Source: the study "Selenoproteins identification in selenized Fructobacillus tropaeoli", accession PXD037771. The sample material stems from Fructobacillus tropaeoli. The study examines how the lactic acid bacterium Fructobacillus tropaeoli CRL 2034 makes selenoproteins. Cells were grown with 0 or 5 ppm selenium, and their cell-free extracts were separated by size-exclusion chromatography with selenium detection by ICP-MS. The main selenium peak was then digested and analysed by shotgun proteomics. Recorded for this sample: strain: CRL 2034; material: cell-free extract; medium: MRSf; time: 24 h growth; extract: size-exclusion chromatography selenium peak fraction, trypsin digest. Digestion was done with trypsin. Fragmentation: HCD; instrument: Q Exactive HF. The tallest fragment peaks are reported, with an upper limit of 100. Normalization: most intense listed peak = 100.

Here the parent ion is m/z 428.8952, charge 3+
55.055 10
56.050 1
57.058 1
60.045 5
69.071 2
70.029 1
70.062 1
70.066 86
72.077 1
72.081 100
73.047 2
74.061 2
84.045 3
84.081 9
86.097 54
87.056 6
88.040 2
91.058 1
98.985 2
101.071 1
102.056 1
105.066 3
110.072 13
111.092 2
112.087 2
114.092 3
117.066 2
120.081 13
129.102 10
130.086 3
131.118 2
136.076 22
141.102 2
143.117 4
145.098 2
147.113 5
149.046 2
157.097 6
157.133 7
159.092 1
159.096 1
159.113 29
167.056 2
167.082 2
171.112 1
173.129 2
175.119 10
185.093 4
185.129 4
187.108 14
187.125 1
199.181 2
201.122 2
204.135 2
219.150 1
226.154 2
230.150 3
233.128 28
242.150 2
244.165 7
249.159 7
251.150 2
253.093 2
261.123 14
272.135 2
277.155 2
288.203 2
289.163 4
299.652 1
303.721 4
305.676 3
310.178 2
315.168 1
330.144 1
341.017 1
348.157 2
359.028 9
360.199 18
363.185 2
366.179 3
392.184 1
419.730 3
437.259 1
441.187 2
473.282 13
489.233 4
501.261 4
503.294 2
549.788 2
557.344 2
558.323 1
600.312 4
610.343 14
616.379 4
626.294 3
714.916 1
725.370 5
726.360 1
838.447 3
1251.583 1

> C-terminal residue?
That is arginine (R).

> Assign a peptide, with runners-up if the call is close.
* VSPYLDHLANR, very high

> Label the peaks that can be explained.
imm(V) 72.08 | imm(P) 70.07 | imm(L/I) 86.10 | a2 159.11 | int. PY-CO 233.13 | imm(Y) 136.08 | y3 360.20 | b2 187.11 | int. PY 261.12 | y5 610.34 | imm(H) 110.07 | y4 473.28 | y1 175.12 | int. LA-CO 157.13 | int. YL-CO 249.16 | imm(N) 87.06 | int. SP-CO 157.10 | y6 725.37 | imm(S) 60.05 | int. SP 185.09 | int. LA 185.13 | y2 289.16 | int. PYLD 489.23 | y8^2 501.26 | y7 838.45 | int. LDH 366.18 | y5^2 305.68 | y7^2 419.73 | int. PYLDH 626.29 | int. HL 251.15 | int. DH 253.09 | int. SP-H2O 167.08 | int. SPY 348.16 | y2-NH3 272.14 | int. YL 277.16 | y6^2 363.19 | imm(D) 88.04 | y9^2 549.79 | imm(R-NH3) 112.09 | int. YLD 392.18 | int. SPY-H2O 330.14

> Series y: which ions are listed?
y1, y2, y3, y4, y5, y6, y7, y8 and y9.

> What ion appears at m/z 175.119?
Ion y1 is the peak at m/z 175.119: the last residue (R), charge 1+.